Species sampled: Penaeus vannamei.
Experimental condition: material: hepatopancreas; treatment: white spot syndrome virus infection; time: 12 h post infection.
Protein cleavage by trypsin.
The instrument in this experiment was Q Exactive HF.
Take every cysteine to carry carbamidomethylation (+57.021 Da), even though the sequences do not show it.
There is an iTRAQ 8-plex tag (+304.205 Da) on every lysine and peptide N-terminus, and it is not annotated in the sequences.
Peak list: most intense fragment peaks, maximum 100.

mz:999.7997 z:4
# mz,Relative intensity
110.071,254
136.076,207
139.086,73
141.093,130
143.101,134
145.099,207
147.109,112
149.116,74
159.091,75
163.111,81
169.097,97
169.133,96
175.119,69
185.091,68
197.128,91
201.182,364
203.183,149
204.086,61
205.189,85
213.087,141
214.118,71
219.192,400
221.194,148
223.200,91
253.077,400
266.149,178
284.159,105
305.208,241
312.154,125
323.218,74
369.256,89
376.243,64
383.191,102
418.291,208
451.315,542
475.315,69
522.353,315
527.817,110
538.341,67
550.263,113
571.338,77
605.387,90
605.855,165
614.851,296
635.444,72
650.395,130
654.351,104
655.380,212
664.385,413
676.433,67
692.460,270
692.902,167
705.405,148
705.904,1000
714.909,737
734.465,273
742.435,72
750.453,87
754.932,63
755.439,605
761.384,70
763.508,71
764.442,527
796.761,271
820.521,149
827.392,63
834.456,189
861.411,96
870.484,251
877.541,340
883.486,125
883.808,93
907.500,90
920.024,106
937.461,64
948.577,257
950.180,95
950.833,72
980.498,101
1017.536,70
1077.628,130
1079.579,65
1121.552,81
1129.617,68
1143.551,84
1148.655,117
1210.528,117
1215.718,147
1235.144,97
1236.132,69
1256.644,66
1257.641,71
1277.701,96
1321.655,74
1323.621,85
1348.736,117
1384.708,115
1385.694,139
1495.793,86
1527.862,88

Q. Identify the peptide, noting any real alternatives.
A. KSTESSVTVPDVPSIHDLFAEAEAGGAGLAK
Assignment confidence: 99%

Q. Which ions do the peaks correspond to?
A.
immonium H: 110.07
internal VP-CO: 169.13
internal PS: 185.09
internal VP: 197.13
internal PD: 213.09
internal VPS-H2O: 266.15
internal VPS: 284.16
internal VPD: 312.15
b1(2+): 369.26
y1: 451.32
y2: 522.35
b4(2+): 527.82
internal PSIHD: 550.26
b5(2+): 571.34
b6-H2O(2+): 605.86
b6(2+): 614.85
y3: 635.44
b7-H2O(2+): 655.38
b7(2+): 664.39
y4: 692.46
b8-H2O(2+): 705.90
b8(2+): 714.91
b9-H2O(2+): 755.44
y5: 763.51
b9(2+): 764.44
b17(3+): 796.76
y6: 820.52
b18(3+): 834.46
b11(2+): 870.48
y7: 877.54
b19(3+): 883.49
b12(2+): 920.02
y8: 948.58
b21(3+): 950.18
y9: 1077.63
y19(2+): 1079.58
y10: 1148.66
y22(2+): 1235.14
y11: 1277.70
y12: 1348.74
y13: 1495.79
b9: 1527.86